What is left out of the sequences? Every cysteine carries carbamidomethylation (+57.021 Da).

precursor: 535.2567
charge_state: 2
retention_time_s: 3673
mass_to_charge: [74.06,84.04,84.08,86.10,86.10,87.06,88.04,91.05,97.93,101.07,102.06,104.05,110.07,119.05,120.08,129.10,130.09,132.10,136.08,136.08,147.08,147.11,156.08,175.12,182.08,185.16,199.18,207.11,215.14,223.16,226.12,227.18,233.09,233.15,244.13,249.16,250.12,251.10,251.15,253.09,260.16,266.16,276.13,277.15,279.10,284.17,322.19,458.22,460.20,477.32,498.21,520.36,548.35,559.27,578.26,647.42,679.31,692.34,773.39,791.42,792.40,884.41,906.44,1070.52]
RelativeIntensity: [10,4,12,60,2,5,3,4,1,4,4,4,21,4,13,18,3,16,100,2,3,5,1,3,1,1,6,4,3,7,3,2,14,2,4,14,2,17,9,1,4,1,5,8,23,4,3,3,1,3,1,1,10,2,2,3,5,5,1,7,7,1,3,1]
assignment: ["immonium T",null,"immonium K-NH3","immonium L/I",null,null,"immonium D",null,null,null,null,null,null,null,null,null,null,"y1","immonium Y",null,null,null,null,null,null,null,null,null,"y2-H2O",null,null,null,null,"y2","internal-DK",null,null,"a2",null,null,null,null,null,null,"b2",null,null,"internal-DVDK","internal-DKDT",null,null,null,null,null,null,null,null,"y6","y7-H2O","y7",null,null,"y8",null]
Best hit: YDVDKDTTL (near certain)
Mods: none; Chemical formula: C46H72N10O19; Calculated monoisotopic mass: 1068.4975 Da; Precursor mass error: +1.2 ppm; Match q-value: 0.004; Protein's organism: Nematostella vectensis; Order not fixed by the main ion series: D4-T7

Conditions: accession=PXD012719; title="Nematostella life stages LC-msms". The sample analysed here came from Nematostella vectensis. Proteins were proteolysed with trypsin. Acquisition: HCD on Q Exactive.